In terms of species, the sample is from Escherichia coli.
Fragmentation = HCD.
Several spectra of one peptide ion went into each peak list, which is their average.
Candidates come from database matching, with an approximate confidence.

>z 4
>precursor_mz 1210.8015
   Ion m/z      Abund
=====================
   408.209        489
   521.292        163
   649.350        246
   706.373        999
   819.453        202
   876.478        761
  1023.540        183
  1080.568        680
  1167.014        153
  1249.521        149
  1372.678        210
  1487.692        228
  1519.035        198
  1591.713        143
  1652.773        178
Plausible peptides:
1) N[+0.9840]GNPSGEGFTSGVTNN[+0.9840]GRDALRQN[+0.9840]GDGVGGSITYDYEGFGIGGAISSSK - very low
2) N[+0.9840]GN[+0.9840]PSGEGFTSGVTNN[+0.9840]GRDALRQNGDGVGGSITYDYEGFGIGGAISSSK - very low
3) N[+0.9840]GNPSGEGFTSGVTN[+0.9840]N[+0.9840]GRDALRQNGDGVGGSITYDYEGFGIGGAISSSK - very low
4) NGN[+0.9840]PSGEGFTSGVTNN[+0.9840]GRDALRQN[+0.9840]GDGVGGSITYDYEGFGIGGAISSSK - very low
Peak assignments under the best match:
- 408.209: y4
- 521.292: y5
- 649.350: y7
- 706.373: y8
- 819.453: y9
- 876.478: y10
- 1023.540: y11
- 1080.568: y12
- 1372.678: y14
- 1487.692: y15